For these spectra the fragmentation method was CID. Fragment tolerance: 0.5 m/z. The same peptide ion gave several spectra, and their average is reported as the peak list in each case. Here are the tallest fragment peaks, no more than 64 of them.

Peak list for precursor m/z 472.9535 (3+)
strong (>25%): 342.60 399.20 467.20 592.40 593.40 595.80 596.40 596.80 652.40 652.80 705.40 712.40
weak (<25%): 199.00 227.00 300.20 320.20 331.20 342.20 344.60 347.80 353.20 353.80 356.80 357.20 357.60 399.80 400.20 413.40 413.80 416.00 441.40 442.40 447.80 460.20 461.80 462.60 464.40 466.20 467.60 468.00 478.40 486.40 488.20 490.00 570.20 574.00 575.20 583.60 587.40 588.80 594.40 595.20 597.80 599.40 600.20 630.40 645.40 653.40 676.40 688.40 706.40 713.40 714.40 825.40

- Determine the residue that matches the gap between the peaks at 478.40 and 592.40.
  The distance between the peaks is 114.00, which fits the residue mass of asparagine (N), 114.04.

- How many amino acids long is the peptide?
  Peptide length = 12 residues.

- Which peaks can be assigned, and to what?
  331.20 is y3 +IAK; 478.40 is y4 +F; 592.40 is y5 +N; 705.40 is y6 +L; 353.20 is y6^2; 595.80 is y10^2; 652.40 is y11^2 +L; 599.40 is b5; 300.20 is b5^2; 712.40 is b6 +I; 356.80 is b6^2; 413.40 is b7^2 +L; 688.40 is y6-NH3; 593.40 is y5 M+1; 706.40 is y6 M+1; 713.40 is b6 M+1

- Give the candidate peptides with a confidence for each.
  ILKEDILNFIAK - 0.99

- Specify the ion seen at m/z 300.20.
  m/z 300.20 is labelled b5^2, which refers to the first 5 residues (ILKED), charge 2+.

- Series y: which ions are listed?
  y3, y4, y5, y6, y10 and y11.

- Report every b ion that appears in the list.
  b5, b6 and b7.